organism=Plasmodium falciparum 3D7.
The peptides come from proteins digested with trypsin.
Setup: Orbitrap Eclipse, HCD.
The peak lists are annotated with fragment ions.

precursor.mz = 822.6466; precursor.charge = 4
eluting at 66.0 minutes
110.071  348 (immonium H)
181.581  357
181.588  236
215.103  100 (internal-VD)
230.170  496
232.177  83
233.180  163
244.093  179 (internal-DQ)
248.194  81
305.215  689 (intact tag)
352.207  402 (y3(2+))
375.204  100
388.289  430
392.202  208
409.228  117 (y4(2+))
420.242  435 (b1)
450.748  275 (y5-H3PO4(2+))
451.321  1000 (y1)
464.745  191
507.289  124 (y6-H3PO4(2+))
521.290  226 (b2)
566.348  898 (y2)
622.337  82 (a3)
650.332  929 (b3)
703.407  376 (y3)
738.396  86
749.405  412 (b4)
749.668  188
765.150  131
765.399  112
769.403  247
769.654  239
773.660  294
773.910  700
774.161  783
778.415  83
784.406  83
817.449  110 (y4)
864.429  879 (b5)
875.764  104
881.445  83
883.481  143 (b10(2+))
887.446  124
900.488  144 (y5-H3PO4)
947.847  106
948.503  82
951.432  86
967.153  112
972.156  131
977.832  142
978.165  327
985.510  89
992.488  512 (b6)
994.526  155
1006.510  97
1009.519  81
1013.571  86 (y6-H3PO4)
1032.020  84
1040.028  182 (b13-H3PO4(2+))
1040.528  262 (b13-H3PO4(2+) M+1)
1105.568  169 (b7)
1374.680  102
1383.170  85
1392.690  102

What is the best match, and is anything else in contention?
(+304.21)-DTEVDQINNK(+304.21)ES(+79.97)DIT(+79.97)NHDK(+304.21) (confidence 99%)